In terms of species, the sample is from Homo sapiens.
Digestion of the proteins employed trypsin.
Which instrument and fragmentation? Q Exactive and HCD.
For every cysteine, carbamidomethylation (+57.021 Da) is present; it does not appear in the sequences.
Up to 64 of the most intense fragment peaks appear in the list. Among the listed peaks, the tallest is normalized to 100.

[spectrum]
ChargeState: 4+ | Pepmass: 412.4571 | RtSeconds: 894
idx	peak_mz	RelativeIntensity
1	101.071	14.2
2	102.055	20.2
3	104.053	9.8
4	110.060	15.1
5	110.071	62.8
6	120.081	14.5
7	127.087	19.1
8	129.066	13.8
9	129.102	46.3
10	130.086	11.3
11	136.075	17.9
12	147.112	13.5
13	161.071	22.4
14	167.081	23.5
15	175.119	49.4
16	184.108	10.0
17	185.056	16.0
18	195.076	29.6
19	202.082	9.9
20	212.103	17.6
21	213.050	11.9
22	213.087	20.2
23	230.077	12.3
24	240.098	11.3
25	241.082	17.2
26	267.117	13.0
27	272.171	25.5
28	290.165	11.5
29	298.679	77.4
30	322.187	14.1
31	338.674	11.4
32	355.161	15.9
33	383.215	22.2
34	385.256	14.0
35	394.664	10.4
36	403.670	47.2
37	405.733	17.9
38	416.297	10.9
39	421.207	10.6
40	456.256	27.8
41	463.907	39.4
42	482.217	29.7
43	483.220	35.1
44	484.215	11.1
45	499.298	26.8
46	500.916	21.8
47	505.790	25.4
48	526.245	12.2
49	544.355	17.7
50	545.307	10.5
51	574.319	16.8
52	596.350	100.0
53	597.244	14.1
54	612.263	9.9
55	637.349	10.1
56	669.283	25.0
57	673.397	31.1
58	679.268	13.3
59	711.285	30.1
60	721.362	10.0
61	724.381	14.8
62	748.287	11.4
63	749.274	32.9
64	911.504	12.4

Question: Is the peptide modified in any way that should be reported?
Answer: Yes, it carries cyclisation to pyroglutamate on the N-terminus.

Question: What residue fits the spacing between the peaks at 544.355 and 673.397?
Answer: That is a gap of 129.042, so it matches glutamate (E) (residue mass 129.043).

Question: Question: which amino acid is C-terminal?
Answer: Lysine, symbol K.

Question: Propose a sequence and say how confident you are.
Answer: [Gln->pyro-Glu]-QEQMHVTHEQIRK
Posterior probability: 0.99

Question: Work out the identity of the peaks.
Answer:
101.071 imm. Q
102.055 imm. E
104.053 imm. M
110.071 imm. H
129.102 y1-18
130.086 y1-17
147.112 y1
213.087 a2
241.082 b2
383.215 y9^3
405.733 y6^2
416.297 y3
456.256 y7^2
505.790 y8^2
544.355 y4
574.319 y9^2
673.397 y5
911.504 y7

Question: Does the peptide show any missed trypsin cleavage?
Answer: No cut occurred after R12, so the count is 1.

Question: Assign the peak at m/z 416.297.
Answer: Peak m/z 416.297 -> y3: the last 3 residues (IRK), charge 1+.

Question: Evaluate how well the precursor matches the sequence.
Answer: Since the calculated m/z is 412.4571, the error works out to -0.1 ppm.

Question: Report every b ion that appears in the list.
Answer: b2.